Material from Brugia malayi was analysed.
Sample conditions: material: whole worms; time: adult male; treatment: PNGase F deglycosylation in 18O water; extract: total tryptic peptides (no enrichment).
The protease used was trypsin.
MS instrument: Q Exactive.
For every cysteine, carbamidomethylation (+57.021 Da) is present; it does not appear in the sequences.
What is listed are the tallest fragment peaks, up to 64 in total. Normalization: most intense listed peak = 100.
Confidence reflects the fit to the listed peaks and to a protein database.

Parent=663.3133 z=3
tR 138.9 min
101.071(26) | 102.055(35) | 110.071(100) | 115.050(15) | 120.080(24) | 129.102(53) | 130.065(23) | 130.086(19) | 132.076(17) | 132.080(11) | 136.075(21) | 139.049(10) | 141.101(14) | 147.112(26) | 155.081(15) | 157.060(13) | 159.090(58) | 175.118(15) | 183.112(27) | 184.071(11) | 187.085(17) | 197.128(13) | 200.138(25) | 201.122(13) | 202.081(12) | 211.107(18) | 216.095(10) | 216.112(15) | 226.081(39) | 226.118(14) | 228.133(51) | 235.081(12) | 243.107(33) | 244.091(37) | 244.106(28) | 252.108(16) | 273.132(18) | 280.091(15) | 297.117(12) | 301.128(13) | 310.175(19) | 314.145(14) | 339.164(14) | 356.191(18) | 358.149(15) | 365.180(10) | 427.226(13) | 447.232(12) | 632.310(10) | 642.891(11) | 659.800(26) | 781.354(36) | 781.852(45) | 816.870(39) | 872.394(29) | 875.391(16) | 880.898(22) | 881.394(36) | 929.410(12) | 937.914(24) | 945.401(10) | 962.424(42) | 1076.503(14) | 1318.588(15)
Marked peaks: 147.112: y1 +K; 310.175: y2 +Y; 447.232: y3 +H; 632.310: y5 +AN; 875.391: y7 +NE; 962.424: y8 +S; 1318.588: y11 +NEL; 659.800: y11^2; 781.354: y13^2 +GW; 816.870: y14^2 +A; 880.898: y15^2 +Q; 937.914: y16^2 +N; 228.133: b2 +IN; 356.191: b3 +Q; 427.226: b4 +A; 129.102: y1-H2O; 130.086: y1-NH3; 945.401: y8-NH3; 872.394: y15-NH3^2; 929.410: y16-NH3^2; 211.107: b2-NH3; 339.164: b3-NH3; 200.138: a2; 183.112: internal-LS-H2O; 184.071: internal-SN-H2O; 201.122: internal-LS; 202.081: internal-SN; 216.095: internal-NE-CO; 216.112: internal-GW-CO; 226.081: internal-NE-H2O; 243.107: internal-NQ; 244.091: internal-NE; 244.106: internal-GW; 252.108: internal-NH; 273.132: internal-WN-CO; 301.128: internal-WN; 314.145: internal-NQA; 358.149: internal-GWN; 101.071: Imm-Q; 102.055: Imm-E; 110.071: Imm-H; 136.075: Imm-Y; 159.090: Imm-W; 781.852: y13^2+i; 881.394: y15^2+i
Assignment: INQAGWNELSNEANHYK
Estimated confidence: almost certain
Modifications: none | Formula: C86H126N26O29 | Theoretical neutral mass: 1986.9184 Da | Intensity explained: 81% | Backbone bonds with an ion: 11 of 16 | Measured neutral mass: 1986.918 Da